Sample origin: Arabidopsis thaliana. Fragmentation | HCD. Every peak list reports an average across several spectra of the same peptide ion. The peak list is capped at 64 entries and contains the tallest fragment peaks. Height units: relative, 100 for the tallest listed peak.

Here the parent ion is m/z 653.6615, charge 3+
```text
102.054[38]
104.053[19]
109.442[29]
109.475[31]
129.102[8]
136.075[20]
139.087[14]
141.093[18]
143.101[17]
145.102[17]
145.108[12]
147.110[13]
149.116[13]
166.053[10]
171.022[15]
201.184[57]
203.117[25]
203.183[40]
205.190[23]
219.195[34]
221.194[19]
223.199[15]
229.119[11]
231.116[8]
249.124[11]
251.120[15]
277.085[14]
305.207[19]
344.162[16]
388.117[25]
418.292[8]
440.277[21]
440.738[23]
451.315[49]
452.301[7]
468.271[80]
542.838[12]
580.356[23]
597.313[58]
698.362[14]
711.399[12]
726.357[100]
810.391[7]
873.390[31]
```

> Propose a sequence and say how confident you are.
(itraq8)-YEEM(ox)VEFMEK(itraq8) - 99%

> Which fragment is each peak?
102.054 imm. E
104.053 imm. M
136.075 imm. Y
229.119 VE internal
277.085 EM(ox) internal
305.207 tag ion
440.277 a1
451.315 y1
468.271 b1
580.356 y2
597.313 b2
698.362 a3
711.399 y3
726.357 b3
873.390 b4

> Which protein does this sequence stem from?
14-3-3-like protein GF14 nu (GRF7, Q96300), residues 21 to 30 (not unique: other genes encoding it, 5).